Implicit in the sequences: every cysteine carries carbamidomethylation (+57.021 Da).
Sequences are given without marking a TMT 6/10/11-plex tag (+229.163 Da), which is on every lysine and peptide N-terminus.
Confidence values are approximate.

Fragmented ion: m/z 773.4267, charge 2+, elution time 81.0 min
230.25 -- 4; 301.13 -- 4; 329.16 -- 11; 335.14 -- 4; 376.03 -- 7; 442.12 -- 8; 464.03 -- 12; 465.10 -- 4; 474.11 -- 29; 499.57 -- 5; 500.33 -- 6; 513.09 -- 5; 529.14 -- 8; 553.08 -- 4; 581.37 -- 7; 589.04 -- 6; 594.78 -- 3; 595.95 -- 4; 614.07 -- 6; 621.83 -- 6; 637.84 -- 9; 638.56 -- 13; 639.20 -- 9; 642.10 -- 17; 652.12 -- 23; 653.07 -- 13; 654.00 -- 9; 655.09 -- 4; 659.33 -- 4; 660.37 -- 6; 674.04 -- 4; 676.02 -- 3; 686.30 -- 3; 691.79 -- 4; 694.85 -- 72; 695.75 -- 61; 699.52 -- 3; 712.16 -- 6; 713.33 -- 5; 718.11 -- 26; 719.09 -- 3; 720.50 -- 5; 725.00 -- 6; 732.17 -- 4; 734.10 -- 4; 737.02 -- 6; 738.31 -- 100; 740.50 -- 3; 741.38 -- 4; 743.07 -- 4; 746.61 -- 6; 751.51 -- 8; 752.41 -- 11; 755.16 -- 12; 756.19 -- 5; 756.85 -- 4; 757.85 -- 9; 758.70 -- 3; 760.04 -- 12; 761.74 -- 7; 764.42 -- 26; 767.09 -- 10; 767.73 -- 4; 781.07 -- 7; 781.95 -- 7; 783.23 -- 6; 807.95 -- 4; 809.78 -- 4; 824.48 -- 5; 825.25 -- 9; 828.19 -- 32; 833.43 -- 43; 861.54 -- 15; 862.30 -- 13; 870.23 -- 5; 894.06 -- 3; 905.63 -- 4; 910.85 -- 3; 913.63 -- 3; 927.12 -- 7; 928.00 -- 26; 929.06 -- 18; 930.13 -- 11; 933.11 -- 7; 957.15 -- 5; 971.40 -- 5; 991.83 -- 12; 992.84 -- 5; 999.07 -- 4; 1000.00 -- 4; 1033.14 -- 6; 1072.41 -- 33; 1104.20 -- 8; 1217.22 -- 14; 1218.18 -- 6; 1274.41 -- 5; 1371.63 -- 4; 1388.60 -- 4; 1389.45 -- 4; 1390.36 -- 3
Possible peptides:
  VIATVDEDWLR: 99%
Mods: only the fixed ones; Elemental formula: C67[13C]4H113N16[15N]O21; Monoisotopic mass: 1544.8401 Da; Mass error: -0.8 ppm; Explained intensity: 24%; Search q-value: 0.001; Protein match: AP-4 complex accessory subunit RUSC1 (Rusc1, Q8BG26); Stretches of unproven order: T4-V5, W9-L10
Assignments: 301.13 = a1; 329.16 = b1; 442.12 = b2; 474.11 = y3; 513.09 = b3; 589.04 = y4; 718.11 = y5; 719.09 = y5 M+1; 764.42 = parent-H2O 2+; 828.19 = b6; 833.43 = y6; 1072.41 = b8; 1217.22 = y10; 1218.18 = y10 M+1; 1371.63 = b10

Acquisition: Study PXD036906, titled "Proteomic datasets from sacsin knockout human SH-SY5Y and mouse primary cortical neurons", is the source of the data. The biological source of the sample is Mus musculus. Protease used: trypsin. Acquired with CID fragmentation. Fragments were measured at unit resolution, so match them within 0.5 m/z.